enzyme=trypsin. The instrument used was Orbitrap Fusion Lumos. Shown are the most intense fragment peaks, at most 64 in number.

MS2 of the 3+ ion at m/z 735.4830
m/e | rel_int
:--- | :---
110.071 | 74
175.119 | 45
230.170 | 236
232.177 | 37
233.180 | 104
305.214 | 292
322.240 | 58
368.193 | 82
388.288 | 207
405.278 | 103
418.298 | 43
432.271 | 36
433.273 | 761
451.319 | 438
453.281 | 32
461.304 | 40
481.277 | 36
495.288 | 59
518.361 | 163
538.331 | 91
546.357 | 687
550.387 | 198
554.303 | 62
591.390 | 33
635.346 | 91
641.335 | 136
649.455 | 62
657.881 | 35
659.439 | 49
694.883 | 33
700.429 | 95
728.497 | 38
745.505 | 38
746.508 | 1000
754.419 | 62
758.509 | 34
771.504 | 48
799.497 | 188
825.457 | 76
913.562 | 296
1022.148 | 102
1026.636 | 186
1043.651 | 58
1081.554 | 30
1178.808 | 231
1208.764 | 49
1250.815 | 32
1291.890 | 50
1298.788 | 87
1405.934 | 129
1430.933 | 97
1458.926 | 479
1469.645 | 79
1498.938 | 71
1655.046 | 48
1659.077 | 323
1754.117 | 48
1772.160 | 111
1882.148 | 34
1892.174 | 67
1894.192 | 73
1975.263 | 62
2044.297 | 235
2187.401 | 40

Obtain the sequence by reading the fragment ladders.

A neutral mass of 2203.427 Da follows from the precursor at m/z 735.4830 with charge 3+.

In the y series, reading runs from the C-terminus and begins at water plus a proton (19.018):
y1 451.319: +432.301 = K(+304.21)
y2 550.387: +99.068 = V
y3 649.455: +99.068 = V
y4 746.508: +97.053 = P
y5 1178.808: +432.300 = K(+304.21)
y6 1291.890: +113.082 = L/I
y7 1405.934: +114.044 = N
y(n) 1659.077: +253.143 = a mass that would fit P + R
y(n) 1772.160: +113.083 = L/I
Step from the last y ion to MH+: 432.27 = Q with the terminal +304.21

b ladder from the N-terminus, baseline proton = 1.007:
b1 433.273: +432.266 = Q with the terminal +304.21
b2 546.357: +113.084 = L/I
b4 700.429: +154.072 = a mass that would fit G + P
b5 799.497: +99.068 = V
b(n) 1458.926: +659.429 = an unread stretch
b(n) 1655.046: +196.120 = a mass that would fit P + V
b(n) 1754.117: +99.071 = V
Step from the final b ion to the whole peptide (MH+ - H2O): 432.31 = K(+304.21)

Reading, N- to C-terminus: [TMTpro]-QL<gap 154.072>VNLK[TMTpro]PVVK[TMTpro] (unresolved stretches are given as masses). Each L may be isoleucine.

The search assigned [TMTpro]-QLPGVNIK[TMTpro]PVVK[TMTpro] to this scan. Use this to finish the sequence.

PG accounts for the 154.072 gap (calc. 154.074).
Total: 2203.424 Da calculated, 2203.427 Da from the precursor.

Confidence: 99%
Interpreted peaks: y4 at 746.508 | b1 at 433.273 | b2 at 546.357 | b8 at 1458.926 | y1 at 451.319 | y10 at 1659.077 | tag ion at 305.214 | y5 at 1178.808 | y2 at 550.387 | b5 at 799.497 | a2 at 518.361 | y7 at 1405.934 | y11 at 1772.160 | a1 at 405.278 | a8 at 1430.933 | b4 at 700.429 | PGVN internal at 368.193 | y3 at 649.455 | y6 at 1291.890 | a5 at 771.504 | b10 at 1655.046 | b11 at 1754.117 | y4-H2O at 728.497 | PGVNI internal at 481.277 | y11+++ at 591.390